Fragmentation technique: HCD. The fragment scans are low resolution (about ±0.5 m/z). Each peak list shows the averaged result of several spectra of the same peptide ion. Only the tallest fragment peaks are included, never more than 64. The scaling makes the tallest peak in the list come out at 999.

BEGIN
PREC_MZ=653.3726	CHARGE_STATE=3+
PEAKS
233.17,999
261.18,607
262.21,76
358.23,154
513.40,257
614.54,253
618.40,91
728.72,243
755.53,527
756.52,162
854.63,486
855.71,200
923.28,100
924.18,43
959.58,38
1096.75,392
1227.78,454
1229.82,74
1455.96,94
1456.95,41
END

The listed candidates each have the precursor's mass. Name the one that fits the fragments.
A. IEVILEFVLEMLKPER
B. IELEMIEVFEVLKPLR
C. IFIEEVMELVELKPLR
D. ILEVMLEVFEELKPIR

Option C.

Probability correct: 99%
Fragment ions: y4 513.40, y6 755.53, y7 854.63, y9 1096.75, y10 1227.78, y10 2+ 614.54, y12 1455.96, y12 2+ 728.72, y15 2+ 923.28, b2 261.18, a2 233.17, y6 M+1 756.52, y7 M+1 855.71, y12 M+1 1456.95